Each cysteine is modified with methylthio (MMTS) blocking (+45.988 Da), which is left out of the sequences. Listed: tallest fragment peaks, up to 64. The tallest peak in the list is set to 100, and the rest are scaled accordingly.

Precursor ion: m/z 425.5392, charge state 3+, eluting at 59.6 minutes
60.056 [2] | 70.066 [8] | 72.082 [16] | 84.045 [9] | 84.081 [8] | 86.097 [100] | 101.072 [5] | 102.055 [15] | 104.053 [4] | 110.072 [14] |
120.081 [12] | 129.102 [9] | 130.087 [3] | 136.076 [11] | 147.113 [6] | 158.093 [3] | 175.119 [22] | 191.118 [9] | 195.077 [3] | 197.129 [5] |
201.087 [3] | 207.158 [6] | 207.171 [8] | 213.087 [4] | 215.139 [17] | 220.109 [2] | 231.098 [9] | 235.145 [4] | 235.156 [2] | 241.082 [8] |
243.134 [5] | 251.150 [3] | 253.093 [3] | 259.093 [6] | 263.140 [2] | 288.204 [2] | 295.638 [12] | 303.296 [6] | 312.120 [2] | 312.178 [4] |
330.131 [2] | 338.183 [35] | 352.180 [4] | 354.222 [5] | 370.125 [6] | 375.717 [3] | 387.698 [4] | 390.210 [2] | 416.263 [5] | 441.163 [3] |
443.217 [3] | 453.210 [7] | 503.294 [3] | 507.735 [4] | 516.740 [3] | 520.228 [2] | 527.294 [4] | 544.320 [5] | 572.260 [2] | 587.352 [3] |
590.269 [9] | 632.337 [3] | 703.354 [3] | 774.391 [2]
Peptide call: LEEEALHDYR (confidence 0.99)
PTMs: none
Formula: C55H83N15O20
Calculated mass: 1273.5939 Da
Intensity explained: 65%
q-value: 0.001
Protein's organism: Mus musculus
Precursor neutral mass: 1273.596 Da
Order taken from the database: L1-E2
Fragment assignments:
175.12 y1+
338.18 y2+
453.21 y3+
590.27 y4+
295.64 y4++
703.35 y5+
352.18 y5++
774.39 y6+
387.70 y6++
516.74 y8++
243.13 b2+
572.26 b5+
158.09 y1-NH3+
443.22 y7-H2O++
507.74 y8-H2O++
215.14 a2+
201.09 internal-EA
231.10 internal-EE-CO
241.08 internal-EE-H2O
251.15 internal-LH
253.09 internal-HD
259.09 internal-EE
312.12 internal-EEA-H2O
330.13 internal-EEA
84.05 Imm-E-H2O
86.10 Imm-L/I
102.06 Imm-E
110.07 Imm-H
136.08 Imm-Y

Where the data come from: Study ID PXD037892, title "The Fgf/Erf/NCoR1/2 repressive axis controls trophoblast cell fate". The sample was taken from Mus musculus. Sample details: strain: TSGFP trophoblast stem cell line; material: trophoblast stem cells; genotype: Tbl1x-3xFlag overexpression; treatment: PD0325901; dose: 3 µM; extract: anti-FLAG co-immunoprecipitation of nuclear extract, on-bead digest; method: Q Exactive HF. Protease: trypsin. The data were collected using HCD fragmentation.